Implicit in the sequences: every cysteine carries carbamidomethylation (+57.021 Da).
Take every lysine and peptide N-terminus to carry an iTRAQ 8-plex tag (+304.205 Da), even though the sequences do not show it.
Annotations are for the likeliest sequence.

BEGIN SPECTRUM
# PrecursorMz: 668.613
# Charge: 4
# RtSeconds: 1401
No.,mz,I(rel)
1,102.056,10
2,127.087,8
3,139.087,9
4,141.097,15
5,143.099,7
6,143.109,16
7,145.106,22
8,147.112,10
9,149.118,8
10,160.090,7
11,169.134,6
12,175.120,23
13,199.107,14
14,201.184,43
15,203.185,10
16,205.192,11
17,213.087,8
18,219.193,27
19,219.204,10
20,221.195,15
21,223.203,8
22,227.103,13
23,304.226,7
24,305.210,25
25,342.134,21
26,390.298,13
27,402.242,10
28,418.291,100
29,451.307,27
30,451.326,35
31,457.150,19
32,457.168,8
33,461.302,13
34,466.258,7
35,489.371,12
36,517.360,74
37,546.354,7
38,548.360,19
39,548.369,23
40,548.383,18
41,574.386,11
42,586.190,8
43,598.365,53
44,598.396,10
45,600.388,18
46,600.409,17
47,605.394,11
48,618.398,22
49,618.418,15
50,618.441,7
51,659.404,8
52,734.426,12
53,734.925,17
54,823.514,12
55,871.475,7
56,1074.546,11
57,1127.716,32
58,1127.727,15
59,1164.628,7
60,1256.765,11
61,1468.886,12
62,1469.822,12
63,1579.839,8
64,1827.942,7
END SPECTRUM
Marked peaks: 175.120 (y1) | 402.242 (y3) | 598.365 (y5) | 1127.716 (y7) | 1256.765 (y8) | 734.925 (y10^2) | 1827.942 (y13) | 418.291 (b1) | 517.360 (b2) | 618.418 (b3) | 1074.546 (b7) | 600.409 (b3-H2O) | 390.298 (a1) | 489.371 (a2) | 659.404 (int(EPK)) | 871.475 (int(PDEPK)) | 102.056 (imm E) | 305.210 (cleaved tag)
ID: LVTPEDDEPDEPKPVVQR
How sure: confident
PTMs: only the fixed ones | Elemental formula: C103[13C]14H191N29[15N]2O39 | Explained intensity: 41% | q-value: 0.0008 | Protein match: Protein VAC14 homolog (VAC14, A0ABI7WB28) | Residues: 331-348 | Order not fixed by the main ion series: P4-E5, P9-D10, P12-K13, P14-V15, V16-Q17

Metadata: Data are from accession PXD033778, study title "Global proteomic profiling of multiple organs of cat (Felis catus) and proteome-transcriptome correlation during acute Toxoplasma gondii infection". The sample was taken from Felis catus. Digestion protease: trypsin. Mass spectrometer used: TripleTOF 5600.